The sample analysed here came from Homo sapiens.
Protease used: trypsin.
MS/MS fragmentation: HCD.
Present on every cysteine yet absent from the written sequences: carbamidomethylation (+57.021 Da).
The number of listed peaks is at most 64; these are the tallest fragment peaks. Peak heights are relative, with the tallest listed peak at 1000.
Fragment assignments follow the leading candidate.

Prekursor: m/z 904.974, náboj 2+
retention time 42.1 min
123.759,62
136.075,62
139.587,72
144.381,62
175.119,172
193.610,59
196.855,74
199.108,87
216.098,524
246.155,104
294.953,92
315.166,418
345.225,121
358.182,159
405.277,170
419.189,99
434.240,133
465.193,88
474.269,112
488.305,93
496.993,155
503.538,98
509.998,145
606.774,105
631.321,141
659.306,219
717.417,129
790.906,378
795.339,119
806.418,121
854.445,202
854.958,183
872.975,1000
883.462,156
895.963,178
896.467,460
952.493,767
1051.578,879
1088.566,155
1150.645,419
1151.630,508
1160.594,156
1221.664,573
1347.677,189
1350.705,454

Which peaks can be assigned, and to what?
175.119 is y1; 246.155 is y2; 345.225 is y3; 474.269 is y4; 952.493 is y8; 1051.578 is y9; 1150.645 is y10; 1221.664 is y11; 1350.705 is y12; 854.445 is y15++; 199.108 is b2; 659.306 is b6; 872.975 is prec-CH4SO++; 895.963 is prec-H2O++; 896.467 is prec-NH3++; 358.182 is internal PLM[Oxidation]

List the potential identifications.
TPLM[Oxidation]EAVVNNHLEVAR
Est. probability: 0.99

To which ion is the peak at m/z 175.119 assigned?
The ion y1 gives the peak at m/z 175.119; it corresponds to the last residue (R), charge 1+.

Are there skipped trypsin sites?
No, none.

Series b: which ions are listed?
b2 and b6.